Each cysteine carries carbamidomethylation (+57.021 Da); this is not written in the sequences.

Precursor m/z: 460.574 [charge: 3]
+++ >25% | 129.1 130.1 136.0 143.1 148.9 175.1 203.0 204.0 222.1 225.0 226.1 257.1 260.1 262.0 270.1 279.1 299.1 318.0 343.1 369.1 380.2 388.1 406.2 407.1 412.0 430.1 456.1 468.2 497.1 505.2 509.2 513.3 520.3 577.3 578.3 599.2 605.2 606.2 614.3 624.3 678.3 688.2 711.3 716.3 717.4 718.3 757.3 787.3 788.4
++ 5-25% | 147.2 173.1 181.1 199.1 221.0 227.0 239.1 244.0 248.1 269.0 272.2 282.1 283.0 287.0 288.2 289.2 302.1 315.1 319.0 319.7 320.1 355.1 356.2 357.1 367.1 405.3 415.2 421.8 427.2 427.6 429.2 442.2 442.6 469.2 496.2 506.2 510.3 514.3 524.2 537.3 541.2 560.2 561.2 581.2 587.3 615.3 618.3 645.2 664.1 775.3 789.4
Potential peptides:
  MM[+15.9949]KPTPTGLM[+15.9949]LK | 80%
  M[+15.9949]MKPTPTGLM[+15.9949]LK | 20%
The doubt is over which residue is modified.
Protein match: thiosulfate sulfurtransferase (Tery_4532, Q10W62)
Species: Trichodesmium erythraeum
Observed mass: 1378.700 Da
Annotated peaks (top candidate): 147.2 y(1) | 260.1 y(2) | 520.3 y(4) | 577.3 y(5) | 678.3 y(6) | 775.3 y(7) | 388.1 y(7)++ | 279.1 b(2) | 605.2 b(5) | 129.1 y(1)-H2O | 407.1 y(3) or b(3) | 578.3 y(5) 13C

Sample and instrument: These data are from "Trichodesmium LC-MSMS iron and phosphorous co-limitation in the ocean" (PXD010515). Taxon: Trichodesmium erythraeum IMS101. Recorded for this sample: strain: IMS101. Proteins were digested with trypsin. Data acquired on Orbitrap Fusion. Expect fragment mass errors of up to 0.5 m/z.